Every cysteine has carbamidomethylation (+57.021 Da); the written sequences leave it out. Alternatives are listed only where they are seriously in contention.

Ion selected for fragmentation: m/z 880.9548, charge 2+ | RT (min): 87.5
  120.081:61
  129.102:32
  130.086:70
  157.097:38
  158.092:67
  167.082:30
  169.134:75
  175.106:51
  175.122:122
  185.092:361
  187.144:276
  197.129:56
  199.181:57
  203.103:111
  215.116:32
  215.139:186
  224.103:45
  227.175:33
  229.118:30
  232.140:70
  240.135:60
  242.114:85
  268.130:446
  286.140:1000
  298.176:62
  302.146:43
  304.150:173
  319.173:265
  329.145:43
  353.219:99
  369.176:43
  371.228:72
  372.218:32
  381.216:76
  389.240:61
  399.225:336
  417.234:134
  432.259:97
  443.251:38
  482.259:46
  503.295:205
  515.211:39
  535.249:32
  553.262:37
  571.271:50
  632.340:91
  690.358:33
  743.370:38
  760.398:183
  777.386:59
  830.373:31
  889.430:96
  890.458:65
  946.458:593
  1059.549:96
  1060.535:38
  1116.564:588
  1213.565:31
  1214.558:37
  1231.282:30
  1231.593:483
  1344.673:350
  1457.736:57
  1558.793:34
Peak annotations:
ion	m/z
y1-NH3+	158.092
a2+	175.106
y1+	175.122
b2-H2O+	185.092
internal TI-CO	187.144
internal TI-H2O	197.129
internal II-CO	199.181
b2+	203.103
y2-NH3+	215.116
internal TI	215.139
internal II	227.175
internal ID	229.118
y2+	232.140
b3-H2O+	286.140
y3-NH3+	302.146
b3+	304.150
y3+	319.173
internal QEA	329.145
a4+	389.240
b4-H2O+	399.225
b4+	417.234
y4+	432.259
internal TIID	443.251
y5+	503.295
y6+	632.340
y7-NH3+	743.370
y7+	760.398
y8+	889.430
y9+	946.458
y10+	1059.549
y11+	1116.564
y12-H2O+	1213.565
y12-NH3+	1214.558
y12+	1231.593
y13+	1344.673
y14+	1457.736
y15+	1558.793
Best hit: TTTIIDGLGEQEAISGR
Reliability: almost certain, 99%
Calculated mass: 1759.8952 Da | Precursor error: -0.1 ppm | Intensity explained: 79% | Bond coverage: 15 of 16 | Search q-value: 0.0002 | Cleavage: one end was not made by the enzyme | Order taken from the database: none

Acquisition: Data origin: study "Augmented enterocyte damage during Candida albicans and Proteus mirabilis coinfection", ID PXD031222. Organisms in this study: Candida albicans and Proteus mirabilis HI4320. Recorded for this sample: strain: HI4320; medium: KBM cell culture medium; treatment: none (unconditioned medium); time: 5 h. Cleaved with trypsin. The peptides were measured on Q Exactive HF.